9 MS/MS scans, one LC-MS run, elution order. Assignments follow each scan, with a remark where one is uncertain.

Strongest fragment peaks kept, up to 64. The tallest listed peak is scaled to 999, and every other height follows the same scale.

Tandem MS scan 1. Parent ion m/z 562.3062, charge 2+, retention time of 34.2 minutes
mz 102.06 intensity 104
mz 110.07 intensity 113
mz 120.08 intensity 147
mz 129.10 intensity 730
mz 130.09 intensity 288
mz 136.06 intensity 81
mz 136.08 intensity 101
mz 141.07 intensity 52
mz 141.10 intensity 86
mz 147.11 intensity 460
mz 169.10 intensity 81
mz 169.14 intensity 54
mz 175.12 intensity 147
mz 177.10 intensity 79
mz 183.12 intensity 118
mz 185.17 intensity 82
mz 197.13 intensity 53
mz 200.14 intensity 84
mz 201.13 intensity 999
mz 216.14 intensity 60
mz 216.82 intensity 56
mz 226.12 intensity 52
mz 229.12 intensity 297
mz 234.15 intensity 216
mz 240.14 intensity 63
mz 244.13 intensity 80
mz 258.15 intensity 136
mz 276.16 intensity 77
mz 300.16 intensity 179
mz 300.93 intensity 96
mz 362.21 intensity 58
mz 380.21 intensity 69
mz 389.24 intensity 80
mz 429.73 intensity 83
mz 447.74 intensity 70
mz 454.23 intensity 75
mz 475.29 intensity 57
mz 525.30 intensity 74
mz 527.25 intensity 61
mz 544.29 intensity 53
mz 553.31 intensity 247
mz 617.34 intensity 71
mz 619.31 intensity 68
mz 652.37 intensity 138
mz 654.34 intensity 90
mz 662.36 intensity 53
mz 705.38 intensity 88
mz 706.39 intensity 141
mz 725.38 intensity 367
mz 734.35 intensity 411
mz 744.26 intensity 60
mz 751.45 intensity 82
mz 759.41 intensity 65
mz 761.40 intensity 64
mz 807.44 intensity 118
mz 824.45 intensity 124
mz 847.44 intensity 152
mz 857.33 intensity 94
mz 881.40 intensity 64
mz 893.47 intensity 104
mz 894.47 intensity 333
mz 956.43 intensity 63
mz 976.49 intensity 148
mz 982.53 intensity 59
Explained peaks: a2 = 201.13, y1-H2O = 129.10, y1 = 147.11, b6 = 734.35, y7 = 894.47, b2 = 229.12, y1-NH3 = 130.09, b7 = 847.44, b8 = 976.49, imm(F) = 120.08, y2-H2O = 258.15, imm(E) = 102.06, y3 = 389.24, y2 = 276.16, y7++ = 447.74
Call: IDRFSDIEK via the M+1 peak (99%)
PTMs: none | Intensity explained: 49% | Cleavages seen: 4 of 8 | Taxon: Brochothrix thermosphacta

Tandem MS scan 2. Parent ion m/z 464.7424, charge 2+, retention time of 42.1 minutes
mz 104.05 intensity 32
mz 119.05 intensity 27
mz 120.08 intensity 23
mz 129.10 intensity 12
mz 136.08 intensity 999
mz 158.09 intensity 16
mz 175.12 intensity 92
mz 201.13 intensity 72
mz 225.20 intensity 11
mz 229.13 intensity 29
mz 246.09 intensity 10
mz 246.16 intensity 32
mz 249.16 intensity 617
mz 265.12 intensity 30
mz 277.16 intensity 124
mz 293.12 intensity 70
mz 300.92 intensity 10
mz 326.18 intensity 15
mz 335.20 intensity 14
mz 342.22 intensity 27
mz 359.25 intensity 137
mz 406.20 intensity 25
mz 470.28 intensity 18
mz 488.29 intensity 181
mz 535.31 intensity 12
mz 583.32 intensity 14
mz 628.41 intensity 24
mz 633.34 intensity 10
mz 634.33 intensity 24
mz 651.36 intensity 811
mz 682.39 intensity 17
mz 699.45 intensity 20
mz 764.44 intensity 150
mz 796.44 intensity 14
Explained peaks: imm(Y) = 136.08, y5 = 651.36, y4 = 488.29, y3 = 359.25, y1 = 175.12, int. YE = 293.12, y2 = 246.16, int. YE-CO = 265.12, y2-NH3 = 229.13, y3-NH3 = 342.22, int. YEI = 406.20, y5-NH3 = 634.33, imm(F) = 120.08, y4-H2O = 470.28, y1-NH3 = 158.09, y5++ = 326.18, y5-H2O = 633.34
Call: EFYEIAR via the M+1 peak (90%)
PTMs: none | Intensity explained: 68% | Cleavages seen: 5 of 6

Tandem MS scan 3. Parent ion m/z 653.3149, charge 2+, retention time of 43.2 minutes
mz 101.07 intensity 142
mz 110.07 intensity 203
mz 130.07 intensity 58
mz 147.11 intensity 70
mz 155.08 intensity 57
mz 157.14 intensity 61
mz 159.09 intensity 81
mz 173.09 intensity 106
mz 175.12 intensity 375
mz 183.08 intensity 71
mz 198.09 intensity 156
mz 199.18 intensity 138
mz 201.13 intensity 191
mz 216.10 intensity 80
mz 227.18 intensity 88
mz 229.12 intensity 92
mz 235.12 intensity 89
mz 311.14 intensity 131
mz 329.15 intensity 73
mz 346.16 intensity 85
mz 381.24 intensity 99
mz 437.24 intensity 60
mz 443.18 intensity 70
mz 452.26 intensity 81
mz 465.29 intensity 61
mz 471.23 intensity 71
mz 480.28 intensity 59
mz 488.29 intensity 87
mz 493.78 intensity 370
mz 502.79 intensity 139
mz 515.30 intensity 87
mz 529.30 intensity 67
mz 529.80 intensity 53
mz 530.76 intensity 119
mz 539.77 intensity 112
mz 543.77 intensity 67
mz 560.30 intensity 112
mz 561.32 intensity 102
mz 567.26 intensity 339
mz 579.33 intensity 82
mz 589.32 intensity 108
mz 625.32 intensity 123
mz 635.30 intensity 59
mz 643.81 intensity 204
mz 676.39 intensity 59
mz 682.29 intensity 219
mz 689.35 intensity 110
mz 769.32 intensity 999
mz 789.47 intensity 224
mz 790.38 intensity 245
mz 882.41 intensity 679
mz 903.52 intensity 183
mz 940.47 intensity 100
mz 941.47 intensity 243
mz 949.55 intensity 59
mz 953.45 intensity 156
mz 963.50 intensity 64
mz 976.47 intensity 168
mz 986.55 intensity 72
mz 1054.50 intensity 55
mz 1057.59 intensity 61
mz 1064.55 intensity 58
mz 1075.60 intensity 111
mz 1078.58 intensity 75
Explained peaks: y1 = 175.12, y6 = 790.38, p-H2O++ = 643.81, y7 = 976.47, imm(Q) = 101.07, b3-H2O = 311.14, y4 = 560.30, y5 = 689.35, a2 = 173.09, imm(W) = 159.09, b3 = 329.15, b2-H2O = 183.08, y8-H2O++ = 543.77
Call: EAQWTEAQWR via the M+1 peak (99%)
PTMs: none | Intensity explained: 21% | Cleavages seen: 5 of 9 | Taxon: Brochothrix thermosphacta

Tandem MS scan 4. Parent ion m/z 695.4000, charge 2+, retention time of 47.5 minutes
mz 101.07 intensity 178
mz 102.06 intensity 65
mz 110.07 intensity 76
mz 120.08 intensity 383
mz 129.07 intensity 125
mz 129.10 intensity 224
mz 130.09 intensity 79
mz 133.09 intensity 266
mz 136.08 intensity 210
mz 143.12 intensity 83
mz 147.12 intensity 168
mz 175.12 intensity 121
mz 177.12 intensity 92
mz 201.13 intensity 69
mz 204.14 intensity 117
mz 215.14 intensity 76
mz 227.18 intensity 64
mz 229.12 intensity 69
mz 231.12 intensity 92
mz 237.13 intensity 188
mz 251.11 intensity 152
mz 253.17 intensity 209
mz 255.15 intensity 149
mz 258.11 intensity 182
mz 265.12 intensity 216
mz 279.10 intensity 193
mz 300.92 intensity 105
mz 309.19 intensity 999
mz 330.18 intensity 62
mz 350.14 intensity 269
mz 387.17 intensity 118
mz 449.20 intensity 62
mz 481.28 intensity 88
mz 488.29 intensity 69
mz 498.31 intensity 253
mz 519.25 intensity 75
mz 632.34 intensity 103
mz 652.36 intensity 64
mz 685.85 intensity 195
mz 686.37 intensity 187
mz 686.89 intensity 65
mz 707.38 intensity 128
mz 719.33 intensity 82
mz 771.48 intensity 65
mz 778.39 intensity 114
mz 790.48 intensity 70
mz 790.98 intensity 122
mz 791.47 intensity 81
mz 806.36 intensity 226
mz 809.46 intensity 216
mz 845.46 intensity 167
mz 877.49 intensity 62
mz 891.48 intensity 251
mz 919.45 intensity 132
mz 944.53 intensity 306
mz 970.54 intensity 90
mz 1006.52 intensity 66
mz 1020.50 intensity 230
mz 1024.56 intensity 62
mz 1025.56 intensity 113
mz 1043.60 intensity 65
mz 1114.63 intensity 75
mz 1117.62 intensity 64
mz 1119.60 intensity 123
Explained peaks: imm(F) = 120.08, b4 = 498.31, y8 = 891.48, b2-NH3 = 253.17, p-NH3++ = 686.37, y2-NH3 = 255.15, y10 = 1119.60, y1 = 175.12, y7 = 778.39, b9 = 970.54, b4-NH3 = 481.28, y9 = 1006.52, b10 = 1117.62
Call: LRLDIASSNFPR via the M+1 peak (99%)
PTMs: none | Intensity explained: 22% | Cleavages seen: 7 of 11

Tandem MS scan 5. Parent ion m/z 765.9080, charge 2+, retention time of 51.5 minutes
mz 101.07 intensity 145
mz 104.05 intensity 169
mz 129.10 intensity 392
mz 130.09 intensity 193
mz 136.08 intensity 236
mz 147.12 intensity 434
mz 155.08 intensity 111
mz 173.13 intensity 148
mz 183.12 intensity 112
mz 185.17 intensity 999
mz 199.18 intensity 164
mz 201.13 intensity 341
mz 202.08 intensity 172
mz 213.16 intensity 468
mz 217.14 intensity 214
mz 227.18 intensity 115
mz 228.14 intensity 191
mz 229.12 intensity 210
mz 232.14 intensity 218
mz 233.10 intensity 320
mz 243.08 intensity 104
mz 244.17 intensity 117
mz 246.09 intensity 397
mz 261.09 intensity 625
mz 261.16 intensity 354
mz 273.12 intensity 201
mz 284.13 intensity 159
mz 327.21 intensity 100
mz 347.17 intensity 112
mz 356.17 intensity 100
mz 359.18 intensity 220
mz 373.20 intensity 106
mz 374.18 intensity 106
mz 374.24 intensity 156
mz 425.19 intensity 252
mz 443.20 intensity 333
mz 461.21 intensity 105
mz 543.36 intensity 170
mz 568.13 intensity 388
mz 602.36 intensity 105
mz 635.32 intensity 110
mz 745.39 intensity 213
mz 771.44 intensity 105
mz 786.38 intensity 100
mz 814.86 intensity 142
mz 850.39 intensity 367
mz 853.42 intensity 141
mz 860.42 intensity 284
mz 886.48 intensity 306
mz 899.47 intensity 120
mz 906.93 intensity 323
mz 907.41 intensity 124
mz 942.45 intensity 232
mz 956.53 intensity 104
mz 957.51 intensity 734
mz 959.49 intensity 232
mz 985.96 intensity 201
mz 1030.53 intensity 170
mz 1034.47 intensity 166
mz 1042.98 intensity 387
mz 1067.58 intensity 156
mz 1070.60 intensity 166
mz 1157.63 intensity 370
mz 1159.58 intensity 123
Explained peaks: y9 = 957.51, b2 = 261.09, y1 = 147.12, y1-H2O = 129.10, y11 = 1157.63, b4-H2O = 443.20, a2 = 233.10, y8 = 886.48, y1-NH3 = 130.09, y5 = 543.36, imm(M) = 104.05, y10 = 1070.60, b3 = 374.18, y7 = 771.44, b4 = 461.21, b2-H2O = 243.08, b3-H2O = 356.17
Call: EMISIAN[+0.9840]NNPLSVK (90%); else EMISIANN[+0.9840]NPLSVK (5%)
The fragments leave the site open.
PTMs: deamidation on N7 | Intensity explained: 32% | Cleavages seen: 8 of 13 | Taxon: Brochothrix thermosphacta

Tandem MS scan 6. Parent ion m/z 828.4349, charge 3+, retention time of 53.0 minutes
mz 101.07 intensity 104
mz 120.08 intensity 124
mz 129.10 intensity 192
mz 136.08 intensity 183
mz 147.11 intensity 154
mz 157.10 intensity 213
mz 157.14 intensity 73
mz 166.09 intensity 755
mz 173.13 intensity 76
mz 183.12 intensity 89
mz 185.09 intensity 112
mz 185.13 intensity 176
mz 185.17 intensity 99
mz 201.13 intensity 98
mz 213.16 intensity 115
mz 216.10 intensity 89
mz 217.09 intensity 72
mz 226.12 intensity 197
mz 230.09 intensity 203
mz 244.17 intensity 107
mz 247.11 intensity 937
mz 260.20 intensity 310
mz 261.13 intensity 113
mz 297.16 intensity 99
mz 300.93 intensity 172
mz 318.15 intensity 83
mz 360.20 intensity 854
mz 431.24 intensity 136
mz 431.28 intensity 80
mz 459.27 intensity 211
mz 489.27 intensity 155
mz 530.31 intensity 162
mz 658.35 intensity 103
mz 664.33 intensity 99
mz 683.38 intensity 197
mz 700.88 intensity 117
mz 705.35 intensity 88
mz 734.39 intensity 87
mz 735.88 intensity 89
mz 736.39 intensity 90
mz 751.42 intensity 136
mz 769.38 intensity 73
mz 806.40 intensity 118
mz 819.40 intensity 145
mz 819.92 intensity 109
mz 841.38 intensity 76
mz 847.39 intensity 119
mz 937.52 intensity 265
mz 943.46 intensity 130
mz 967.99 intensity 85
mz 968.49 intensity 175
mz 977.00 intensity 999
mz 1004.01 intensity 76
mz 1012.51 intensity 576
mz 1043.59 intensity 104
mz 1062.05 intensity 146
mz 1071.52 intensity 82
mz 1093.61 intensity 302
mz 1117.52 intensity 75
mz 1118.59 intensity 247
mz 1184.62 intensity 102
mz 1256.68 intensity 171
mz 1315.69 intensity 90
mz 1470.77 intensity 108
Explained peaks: y18++ = 977.00, b2 = 247.11, b3 = 360.20, y19++ = 1012.51, y2 = 260.20, y21++ = 1118.59, b4 = 459.27, int. APG = 226.12, y1-H2O = 129.10, y18-H2O++ 13C = 968.49, b5 = 530.31, y4 = 489.27, y1 = 147.11, y20++ = 1062.05, int. M[+15.9949]LVA = 431.24, y8 = 943.46, y7 = 806.40, int. LV = 213.16, int. M[+15.9949]L = 261.13, y14-H2O++ = 819.92, imm(Q) = 101.07, int. LV-CO = 185.17, int. APGA = 297.16, b2-CH4SO = 183.12, y6 = 705.35, y18-H2O++ = 967.99, y9 = 1071.52, y19-NH3++ = 1004.01, int. TD = 217.09
Call: VM[+15.9949]LVAPGAAETELLQHTTDNDIK via the M+1 peak (99%)
PTMs: oxidation on M2 | Intensity explained: 57% | Cleavages seen: 11 of 22

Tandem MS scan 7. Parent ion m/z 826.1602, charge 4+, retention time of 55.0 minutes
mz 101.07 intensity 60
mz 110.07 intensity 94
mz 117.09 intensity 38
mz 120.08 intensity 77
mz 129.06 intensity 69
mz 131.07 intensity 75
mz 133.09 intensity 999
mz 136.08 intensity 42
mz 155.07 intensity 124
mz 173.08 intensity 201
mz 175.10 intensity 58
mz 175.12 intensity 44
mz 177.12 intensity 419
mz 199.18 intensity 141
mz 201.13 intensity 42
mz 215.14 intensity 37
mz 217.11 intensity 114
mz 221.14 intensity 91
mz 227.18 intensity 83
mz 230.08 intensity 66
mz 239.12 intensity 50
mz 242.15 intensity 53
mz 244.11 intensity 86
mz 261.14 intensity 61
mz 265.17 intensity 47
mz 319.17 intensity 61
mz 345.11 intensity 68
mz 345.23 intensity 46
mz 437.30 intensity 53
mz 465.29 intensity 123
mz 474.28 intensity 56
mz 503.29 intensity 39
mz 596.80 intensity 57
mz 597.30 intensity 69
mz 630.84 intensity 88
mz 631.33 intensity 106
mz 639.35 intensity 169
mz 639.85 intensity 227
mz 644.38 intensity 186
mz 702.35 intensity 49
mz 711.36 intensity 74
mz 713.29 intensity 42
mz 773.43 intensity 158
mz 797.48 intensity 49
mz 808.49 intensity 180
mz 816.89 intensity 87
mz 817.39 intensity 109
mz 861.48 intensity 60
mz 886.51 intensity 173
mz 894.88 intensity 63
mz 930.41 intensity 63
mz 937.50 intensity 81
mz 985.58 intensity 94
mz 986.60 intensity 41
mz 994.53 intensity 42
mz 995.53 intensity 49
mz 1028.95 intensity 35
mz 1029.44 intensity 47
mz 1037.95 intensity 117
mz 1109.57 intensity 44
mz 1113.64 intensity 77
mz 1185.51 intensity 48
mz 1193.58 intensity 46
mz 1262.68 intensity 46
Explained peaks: y6 = 644.38, y8 = 886.51, y7 = 773.43, b19++ = 1037.95, imm(H) = 110.07, y9 = 985.58, y10 = 1113.64, b16++ = 894.88, b17++ = 930.41, imm(Q) = 101.07, y4 = 474.28, b19-NH3++ = 1029.44, y3 = 345.23, y1 = 175.12, imm(Y) = 136.08, b19-H2O++ = 1028.95
Call: TDKHLNDIDNN[+0.9840]GGDYDASQIQVLEGLEAVR via the M+1 peak (70%); else TDKHLNDIDN[+0.9840]NGGDYDASQIQVLEGLEAVR via the M+1 peak (10%); else TDKHLN[+0.9840]DIDNNGGDYDASQIQVLEGLEAVR via the M+1 peak (5%)
Taxon: Brochothrix thermosphacta

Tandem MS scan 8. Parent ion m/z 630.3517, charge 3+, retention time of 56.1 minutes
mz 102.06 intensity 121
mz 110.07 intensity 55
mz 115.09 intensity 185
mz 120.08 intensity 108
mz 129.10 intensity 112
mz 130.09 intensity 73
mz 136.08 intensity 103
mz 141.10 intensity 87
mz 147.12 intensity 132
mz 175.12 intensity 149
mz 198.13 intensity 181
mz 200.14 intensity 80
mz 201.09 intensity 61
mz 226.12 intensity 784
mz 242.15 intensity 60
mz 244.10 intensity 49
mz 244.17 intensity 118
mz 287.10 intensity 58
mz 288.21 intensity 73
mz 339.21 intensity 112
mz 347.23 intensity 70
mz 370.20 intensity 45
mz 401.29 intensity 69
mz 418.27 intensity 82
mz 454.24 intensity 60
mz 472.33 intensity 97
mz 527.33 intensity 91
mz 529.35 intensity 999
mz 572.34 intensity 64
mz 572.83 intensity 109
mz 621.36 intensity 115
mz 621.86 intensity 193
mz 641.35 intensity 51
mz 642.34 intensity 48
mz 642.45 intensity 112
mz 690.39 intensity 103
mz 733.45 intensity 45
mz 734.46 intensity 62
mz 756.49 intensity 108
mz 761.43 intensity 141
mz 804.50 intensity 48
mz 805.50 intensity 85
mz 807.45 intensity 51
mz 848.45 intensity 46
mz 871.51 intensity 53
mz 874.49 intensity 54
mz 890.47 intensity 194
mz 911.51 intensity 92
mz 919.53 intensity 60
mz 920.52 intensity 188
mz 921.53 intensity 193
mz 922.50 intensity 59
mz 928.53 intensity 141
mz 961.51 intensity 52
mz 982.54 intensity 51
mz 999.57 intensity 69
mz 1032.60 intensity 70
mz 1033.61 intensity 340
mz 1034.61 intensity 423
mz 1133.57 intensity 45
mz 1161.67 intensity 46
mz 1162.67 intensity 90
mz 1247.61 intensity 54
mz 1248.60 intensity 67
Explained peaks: y5 = 529.35, b7 = 890.47, y1 = 175.12, b6 = 761.43, y9 = 928.53, imm(E) = 102.06, y7 = 756.49, imm(Y) = 136.08, b5 = 690.39, y4 = 472.33, y9-NH3 = 911.51, b4 = 527.33, y2 = 288.21, y10 = 999.57, y3 = 401.29, b11 13C = 1248.60, int. IGA = 242.15, int. GDN = 287.10, b11 = 1247.61, y8 = 871.51, b8 = 961.51, y10-NH3 = 982.54, int. AGD = 244.10, b10 = 1133.57
Call: KLLD[+57.0215]YAEAGDNIGALLR (30%); else K[+57.0215]LLDYAEAGDNIGALLR (15%); else [+57.0215]-KLLDYAEAGDNIGALLR (10%)
The fragments leave the site open.

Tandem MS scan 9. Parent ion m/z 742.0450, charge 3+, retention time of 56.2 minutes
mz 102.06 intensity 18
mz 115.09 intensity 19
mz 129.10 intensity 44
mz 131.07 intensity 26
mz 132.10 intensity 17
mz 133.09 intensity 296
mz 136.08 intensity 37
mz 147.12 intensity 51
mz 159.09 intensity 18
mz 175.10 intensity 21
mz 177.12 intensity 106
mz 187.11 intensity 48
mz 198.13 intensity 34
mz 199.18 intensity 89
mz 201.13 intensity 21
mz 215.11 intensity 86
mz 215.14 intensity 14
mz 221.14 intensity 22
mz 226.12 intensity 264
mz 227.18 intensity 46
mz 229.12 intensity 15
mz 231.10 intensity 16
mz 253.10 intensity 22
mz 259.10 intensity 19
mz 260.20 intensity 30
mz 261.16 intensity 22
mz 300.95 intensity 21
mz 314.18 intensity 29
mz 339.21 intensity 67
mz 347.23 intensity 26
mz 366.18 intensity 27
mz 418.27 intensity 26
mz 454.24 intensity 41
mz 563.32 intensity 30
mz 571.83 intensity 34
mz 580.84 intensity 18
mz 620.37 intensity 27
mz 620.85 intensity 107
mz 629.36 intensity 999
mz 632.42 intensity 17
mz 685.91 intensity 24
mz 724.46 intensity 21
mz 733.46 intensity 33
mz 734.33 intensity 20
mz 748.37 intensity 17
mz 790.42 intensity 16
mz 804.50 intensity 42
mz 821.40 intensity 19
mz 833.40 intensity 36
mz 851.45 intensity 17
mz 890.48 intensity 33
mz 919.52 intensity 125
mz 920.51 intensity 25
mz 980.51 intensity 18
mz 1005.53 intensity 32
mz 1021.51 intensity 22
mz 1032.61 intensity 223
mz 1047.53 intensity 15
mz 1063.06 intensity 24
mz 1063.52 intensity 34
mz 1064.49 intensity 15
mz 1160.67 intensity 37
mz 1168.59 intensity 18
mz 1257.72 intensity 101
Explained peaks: y7 = 833.40, b3 = 366.18, b2 = 253.10, y6 = 734.33, imm(E) = 102.06, y1 = 132.10, b7 = 748.37, y9 = 1047.53
Call: DHLPDGIEGELTIVDDKDEI via the M+1 peak (85%)
PTMs: none | Intensity explained: 4% | Cleavages seen: 7 of 19 | Taxon: Brochothrix thermosphacta

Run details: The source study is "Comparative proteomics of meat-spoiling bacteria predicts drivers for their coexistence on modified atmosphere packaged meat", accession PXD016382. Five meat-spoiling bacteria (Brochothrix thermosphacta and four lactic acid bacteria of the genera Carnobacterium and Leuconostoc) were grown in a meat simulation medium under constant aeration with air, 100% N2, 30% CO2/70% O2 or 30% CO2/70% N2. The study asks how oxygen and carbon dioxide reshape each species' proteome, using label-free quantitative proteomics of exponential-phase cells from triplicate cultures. Sample conditions: material: bacterial cells; medium: meat simulation medium; time: exponential growth phase. Proteolysis was carried out with trypsin. Peptides were fragmented with HCD and the spectra were recorded on Q Exactive HF-X.